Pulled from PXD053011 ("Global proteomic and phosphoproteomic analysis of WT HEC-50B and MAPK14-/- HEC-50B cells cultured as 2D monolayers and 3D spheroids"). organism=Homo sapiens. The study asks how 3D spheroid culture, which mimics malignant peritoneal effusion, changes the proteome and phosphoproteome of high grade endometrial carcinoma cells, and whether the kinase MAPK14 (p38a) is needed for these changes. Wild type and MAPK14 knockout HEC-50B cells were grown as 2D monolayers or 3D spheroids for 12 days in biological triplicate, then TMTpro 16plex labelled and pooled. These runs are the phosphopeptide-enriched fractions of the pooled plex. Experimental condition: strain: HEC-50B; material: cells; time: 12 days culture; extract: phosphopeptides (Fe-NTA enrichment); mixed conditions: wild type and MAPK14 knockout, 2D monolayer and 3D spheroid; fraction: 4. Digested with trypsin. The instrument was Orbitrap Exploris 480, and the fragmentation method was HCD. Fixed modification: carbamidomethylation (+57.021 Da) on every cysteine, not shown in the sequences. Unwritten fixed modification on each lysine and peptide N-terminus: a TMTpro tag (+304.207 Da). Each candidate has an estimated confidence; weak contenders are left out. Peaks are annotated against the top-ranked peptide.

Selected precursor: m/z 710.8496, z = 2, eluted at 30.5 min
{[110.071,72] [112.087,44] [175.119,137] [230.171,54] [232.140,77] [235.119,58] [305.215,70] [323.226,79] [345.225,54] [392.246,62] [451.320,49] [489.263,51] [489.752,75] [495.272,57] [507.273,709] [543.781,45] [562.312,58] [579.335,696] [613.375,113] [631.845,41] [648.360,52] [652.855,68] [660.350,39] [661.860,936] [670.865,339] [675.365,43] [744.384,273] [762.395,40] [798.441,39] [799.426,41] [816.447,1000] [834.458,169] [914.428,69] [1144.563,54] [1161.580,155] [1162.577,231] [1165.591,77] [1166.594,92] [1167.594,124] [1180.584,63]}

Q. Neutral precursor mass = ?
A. By the relation M = (m/z − 1.00728) × 2, M is 1419.685 Da.

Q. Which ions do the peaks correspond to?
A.
175.119: y1
232.140: y2
345.225: y3
579.335: y5
914.428: y8
392.246: b1
507.273: b2
675.365: b4
562.312: y5-NH3
648.360: y6-H3PO4
816.447: y8-H3PO4
489.263: b2-H2O
744.384: b5-H3PO4
489.752: b7-H3PO4²⁺
661.860: precursor-H3PO4²⁺
235.119: PH internal
110.071: immonium H
112.087: immonium R-NH3
305.215: whole tag

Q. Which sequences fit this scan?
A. SDPAS(ph)PHIGR, 0.99

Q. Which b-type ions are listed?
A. b1, b2 and b4.